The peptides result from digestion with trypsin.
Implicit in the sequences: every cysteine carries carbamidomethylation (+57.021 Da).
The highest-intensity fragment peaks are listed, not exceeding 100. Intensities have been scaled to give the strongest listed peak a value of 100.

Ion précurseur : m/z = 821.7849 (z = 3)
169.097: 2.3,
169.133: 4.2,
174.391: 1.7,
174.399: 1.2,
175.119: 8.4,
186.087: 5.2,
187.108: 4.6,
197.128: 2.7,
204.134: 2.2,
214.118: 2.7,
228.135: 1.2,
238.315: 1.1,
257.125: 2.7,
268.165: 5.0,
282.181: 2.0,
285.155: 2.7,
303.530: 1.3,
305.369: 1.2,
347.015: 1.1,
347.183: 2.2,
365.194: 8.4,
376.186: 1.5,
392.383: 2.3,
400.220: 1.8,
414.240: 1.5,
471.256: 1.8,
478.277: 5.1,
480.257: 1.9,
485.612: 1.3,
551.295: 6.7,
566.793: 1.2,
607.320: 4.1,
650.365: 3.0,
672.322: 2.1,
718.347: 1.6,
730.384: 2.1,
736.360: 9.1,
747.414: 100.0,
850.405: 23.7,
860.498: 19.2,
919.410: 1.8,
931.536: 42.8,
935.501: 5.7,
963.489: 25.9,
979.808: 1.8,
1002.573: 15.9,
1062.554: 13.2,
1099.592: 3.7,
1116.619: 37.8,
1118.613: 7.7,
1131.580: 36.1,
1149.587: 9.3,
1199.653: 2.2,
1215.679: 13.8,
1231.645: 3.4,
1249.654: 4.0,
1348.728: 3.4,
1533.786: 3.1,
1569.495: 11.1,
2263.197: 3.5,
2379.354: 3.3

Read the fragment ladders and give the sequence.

The precursor m/z of 821.7849 at charge 3+ translates to a neutral mass of 2462.333 Da.

y-ion series, C-terminus onward, starting at 19.018 (water plus a proton):
y1 175.119: +156.101 = R
y? 480.257: +305.138 = a gap, left open
y? 551.295: +71.038 = A
y? 650.365: +99.070 = V
y? 747.414: +97.049 = P
y? 860.498: +113.084 = L/I
y? 931.536: +71.038 = A
y? 1002.573: +71.037 = A
y? 1116.619: +114.046 = N
y? 1215.679: +99.060 = V
Delta mass, final y ion to intact peptide (MH+): 1247.66 = a gap, left open

b series, N-terminal end first, starting from the mass of a proton (1.007):
b2 228.135: +227.128 = tentatively A + R, or L/I + N, or Q + V, order unknown
b3 365.194: +137.059 = H
b4 478.277: +113.083 = L/I
b5 607.320: +129.043 = E
b6 736.360: +129.040 = E
b? 850.405: +114.045 = maybe N, or G + G
b? 963.489: +113.084 = L/I
b? 1062.554: +99.065 = V
b? 1149.587: +87.033 = S

Given the precursor mass, the b ion at 1149.587 and the y ion at 1215.679 break bonds that are 99.08 apart: V

The steps fix [gap 227.128]HLEE[gap 114.045]LVSVVNAALPVA[gap 305.138]R, where a mass stands for residues that they leave open. Mass does not tell L from I, so L stands for either.

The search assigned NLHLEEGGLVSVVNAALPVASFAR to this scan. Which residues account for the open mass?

The gap of 227.128 is NL, calculated 227.127.
The gap of 114.045 is GG, calculated 114.043.
The gap of 305.138 is SFA, calculated 305.138.
Its calculated mass is 2462.328 Da, and the precursor gives 2462.333.

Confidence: confident
Assignments:
- 747.414: y7
- 931.536: y9
- 1116.619: y11
- 1131.580: b11-18
- 963.489: b9
- 850.405: b8
- 860.498: y8
- 1002.573: y10
- 1215.679: y12
- 1062.554: b10
- 1149.587: b11
- 736.360: b6
- 365.194: b3
- 175.119: y1
- 1118.613: y22^2
- 551.295: y5
- 186.087: internal NA
- 478.277: b4
- 268.165: internal PVA
- 187.108: internal VS
- 169.133: internal PV-28
- 607.320: b5
- 1099.592: y11-17
- 1231.645: b12-17
- 650.365: y6
- 197.128: internal PV
- 257.125: internal NAA
- 285.155: internal VNA
- 214.118: internal VN
- 169.097: internal VS-18
- 347.183: b3-18
- 730.384: y7-17
- 282.181: internal ALP
- 480.257: y4
- 400.220: internal SVVN
- 718.347: b6-18
- 228.135: b2